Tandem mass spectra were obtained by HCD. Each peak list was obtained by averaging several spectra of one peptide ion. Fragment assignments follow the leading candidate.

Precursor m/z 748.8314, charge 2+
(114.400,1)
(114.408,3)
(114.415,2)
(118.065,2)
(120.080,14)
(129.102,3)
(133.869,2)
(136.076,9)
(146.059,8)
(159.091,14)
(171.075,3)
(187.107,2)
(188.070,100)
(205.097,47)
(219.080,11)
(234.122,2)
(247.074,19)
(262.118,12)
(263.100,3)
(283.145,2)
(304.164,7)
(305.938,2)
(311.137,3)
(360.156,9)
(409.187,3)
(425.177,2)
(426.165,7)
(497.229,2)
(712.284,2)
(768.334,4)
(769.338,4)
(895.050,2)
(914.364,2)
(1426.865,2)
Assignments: y1 +W 205.097, y2 +V 304.164, b2 +DM 247.074, b3 +I 360.156, b6 +FNF 768.334, b7-NH3 914.364, a2 219.080, FN-CO internal 234.122, FN internal 262.118, FD internal 263.100, FY-CO internal 283.145, FY internal 311.137, FNF internal 409.187, NFY internal 425.177, YFD internal 426.165, immonium F 120.080, immonium Y 136.076, immonium W 159.091, b6 iso1 769.338
Top candidate: DMIFNFYFDVW, 0.99
Theoretical neutral mass: 1495.6482 Da
Intensity explained: 56%
Cleavages seen: 5 of 10